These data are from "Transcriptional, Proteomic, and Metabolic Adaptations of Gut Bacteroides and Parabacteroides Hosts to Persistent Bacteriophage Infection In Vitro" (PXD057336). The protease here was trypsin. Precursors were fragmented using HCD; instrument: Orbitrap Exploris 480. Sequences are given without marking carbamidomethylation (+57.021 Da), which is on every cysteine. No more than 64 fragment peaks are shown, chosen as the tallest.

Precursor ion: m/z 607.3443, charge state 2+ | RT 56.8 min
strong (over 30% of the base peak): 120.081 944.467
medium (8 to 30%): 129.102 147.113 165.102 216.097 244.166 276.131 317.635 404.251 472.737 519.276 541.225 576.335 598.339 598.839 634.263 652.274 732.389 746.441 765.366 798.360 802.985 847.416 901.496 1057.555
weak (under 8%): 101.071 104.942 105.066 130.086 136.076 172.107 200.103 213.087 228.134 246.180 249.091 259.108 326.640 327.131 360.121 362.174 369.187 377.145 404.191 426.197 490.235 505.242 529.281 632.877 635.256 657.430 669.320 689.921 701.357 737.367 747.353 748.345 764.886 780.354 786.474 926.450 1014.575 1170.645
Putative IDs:
* QAIDEAQVIVK, probability 90%
Elemental formula: C53H92N14O18 | Theoretical neutral mass: 1212.6714 Da | Explained intensity: 14% | Cleavages seen: 6 of 10 | Protein match: DUF5053 domain-containing protein (DWX27_22930, A0AAQ0LJ06) | Position in protein: 55-65 | Species: Bacteroides intestinalis | Precursor neutral mass: 1212.674 Da
Matched peaks: 147.113 is y(1), 246.180 is y(2), 657.430 is y(6), 786.474 is y(7), 901.496 is y(8), 1014.575 is y(9), 200.103 is b(2), 129.102 is y(1)-18, 130.086 is y(1)-17, 101.071 is a(1), 172.107 is a(2), 598.339 is precursor-18^2, 598.839 is precursor-17^2
Likely also present: FQQTM[Oxidation]ILPDNVDKEK, 3+, precursor 607.97. Ions: 404.191 is b(3), 404.251 is y(3), 505.242 is b(4), 519.276 is y(4), 652.274 is b(5), 732.389 is y(6), 847.416 is y(7), 944.467 is y(8), 1057.555 is y(9)